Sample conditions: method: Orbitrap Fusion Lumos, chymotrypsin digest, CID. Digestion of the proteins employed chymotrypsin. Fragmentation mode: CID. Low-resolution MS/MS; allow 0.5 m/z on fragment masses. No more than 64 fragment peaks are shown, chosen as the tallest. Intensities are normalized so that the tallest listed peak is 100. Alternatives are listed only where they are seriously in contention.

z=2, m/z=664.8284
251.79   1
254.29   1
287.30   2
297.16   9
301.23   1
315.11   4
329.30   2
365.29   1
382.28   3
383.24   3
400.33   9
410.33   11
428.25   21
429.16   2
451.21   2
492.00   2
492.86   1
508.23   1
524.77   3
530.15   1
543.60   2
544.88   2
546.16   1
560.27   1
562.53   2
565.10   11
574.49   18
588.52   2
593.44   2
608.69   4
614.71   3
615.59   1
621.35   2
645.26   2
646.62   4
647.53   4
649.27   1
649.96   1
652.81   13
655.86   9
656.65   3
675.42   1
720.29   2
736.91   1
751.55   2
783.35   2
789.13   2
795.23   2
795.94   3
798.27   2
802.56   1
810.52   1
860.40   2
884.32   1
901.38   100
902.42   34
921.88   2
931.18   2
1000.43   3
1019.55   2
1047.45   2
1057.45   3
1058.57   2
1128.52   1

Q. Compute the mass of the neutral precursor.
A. Take the m/z, subtract 1.00728, multiply what remains by 2, and you get 1327.642 Da.

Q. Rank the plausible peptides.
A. LSAGVPEEHVQY, probability 99%

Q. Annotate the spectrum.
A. y7 = 901.38; y8 = 1000.43; y9 = 1057.45; b4 = 329.30; b5 = 428.25; b10 = 1019.55; b11^2 = 574.49; b5-18 = 410.33; a5 = 400.33; p-18^2 = 655.86; b5 M+1 = 429.16; y7 M+1 = 902.42; y9 M+1 = 1058.57

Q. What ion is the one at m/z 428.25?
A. The identity of the m/z 428.25 peak is b5: the first 5 residues (LSAGV), charge 1+.

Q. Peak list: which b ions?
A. b4, b5, b10 and b11.

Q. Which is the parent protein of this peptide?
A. Solute carrier family 2, facilitated glucose transporter member 5 (SLC2A5, P22732), residues 305 to 316.